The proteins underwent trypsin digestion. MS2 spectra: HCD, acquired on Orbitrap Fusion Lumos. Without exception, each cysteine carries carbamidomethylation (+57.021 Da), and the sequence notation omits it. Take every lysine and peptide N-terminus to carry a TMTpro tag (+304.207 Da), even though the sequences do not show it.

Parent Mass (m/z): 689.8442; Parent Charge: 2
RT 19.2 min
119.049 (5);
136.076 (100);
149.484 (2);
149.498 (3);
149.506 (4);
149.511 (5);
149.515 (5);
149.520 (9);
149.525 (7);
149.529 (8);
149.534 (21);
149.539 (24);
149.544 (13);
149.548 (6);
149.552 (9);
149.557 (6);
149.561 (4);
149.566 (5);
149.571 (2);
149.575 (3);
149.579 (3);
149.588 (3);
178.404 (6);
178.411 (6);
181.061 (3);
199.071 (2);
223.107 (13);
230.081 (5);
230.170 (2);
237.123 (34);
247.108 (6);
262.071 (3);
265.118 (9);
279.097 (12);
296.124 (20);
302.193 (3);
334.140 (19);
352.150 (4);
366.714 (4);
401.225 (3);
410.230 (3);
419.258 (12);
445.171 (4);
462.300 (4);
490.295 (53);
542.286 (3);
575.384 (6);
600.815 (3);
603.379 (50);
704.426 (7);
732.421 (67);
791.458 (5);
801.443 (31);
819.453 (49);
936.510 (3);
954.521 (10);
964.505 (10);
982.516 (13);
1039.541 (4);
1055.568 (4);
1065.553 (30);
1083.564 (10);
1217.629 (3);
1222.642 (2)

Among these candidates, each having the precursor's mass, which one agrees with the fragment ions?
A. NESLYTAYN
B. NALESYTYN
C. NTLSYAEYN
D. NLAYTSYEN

Option B, NALESYTYN. Ion types: b and y; matched: 3 for A, 8 for B, 4 for C and 3 for D.

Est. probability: 0.99
Explained peaks: 136.076 is Imm-Y; 237.123 is int(YT-CO); 247.108 is int(YT-H2O); 265.118 is int(YT); 279.097 is y2-NH3; 296.124 is y2; 334.140 is int(SYT-H2O); 352.150 is int(SYT); 419.258 is b1; 462.300 is a2; 490.295 is b2; 575.384 is a3; 603.379 is b3; 704.426 is a4; 732.421 is b4; 791.458 is a5; 801.443 is b5-H2O; 819.453 is b5; 954.521 is a6; 964.505 is b6-H2O; 982.516 is b6; 1055.568 is a7; 1065.553 is b7-H2O; 1083.564 is b7